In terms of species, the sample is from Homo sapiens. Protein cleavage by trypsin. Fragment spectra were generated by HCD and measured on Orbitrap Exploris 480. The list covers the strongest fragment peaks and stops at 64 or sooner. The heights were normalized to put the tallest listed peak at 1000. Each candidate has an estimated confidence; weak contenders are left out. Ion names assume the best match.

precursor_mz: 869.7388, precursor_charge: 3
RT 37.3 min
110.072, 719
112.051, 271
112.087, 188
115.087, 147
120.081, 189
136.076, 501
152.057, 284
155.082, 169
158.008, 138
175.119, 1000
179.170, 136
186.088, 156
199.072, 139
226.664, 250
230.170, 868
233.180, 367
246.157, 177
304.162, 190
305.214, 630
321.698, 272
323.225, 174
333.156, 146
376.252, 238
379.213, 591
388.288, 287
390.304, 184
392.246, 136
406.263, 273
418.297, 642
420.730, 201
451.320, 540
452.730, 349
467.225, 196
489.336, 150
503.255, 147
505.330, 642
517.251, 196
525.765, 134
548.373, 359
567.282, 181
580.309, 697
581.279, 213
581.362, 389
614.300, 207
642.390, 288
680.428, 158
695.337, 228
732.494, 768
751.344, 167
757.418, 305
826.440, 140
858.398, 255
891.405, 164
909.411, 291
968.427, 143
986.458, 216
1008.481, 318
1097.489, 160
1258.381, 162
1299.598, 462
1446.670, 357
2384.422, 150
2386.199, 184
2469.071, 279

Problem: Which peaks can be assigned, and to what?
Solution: 175.119 [y1]; 304.162 [y2]; 467.225 [y3]; 580.309 [y4]; 695.337 [y5]; 858.398 [y6]; 986.458 [y7]; 1299.598 [y10]; 1446.670 [y11]; 406.263 [b1]; 505.330 [b2]; 642.390 [b3]; 321.698 [b3++]; 757.418 [b4]; 379.213 [b4++]; 452.730 [b5++]; 517.251 [b6++]; 581.279 [b7++]; 1097.489 [y8-NH3]; 186.088 [int GQ]; 333.156 [int QFG]; 110.072 [Imm-H]; 112.087 [Imm-R-NH3]; 120.081 [Imm-F]; 136.076 [Imm-Y]; 305.214 [whole tag]

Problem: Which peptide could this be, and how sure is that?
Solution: (tmtpro)-TVHDM(ox)EQFGQQQYDIYER (prob. 99%)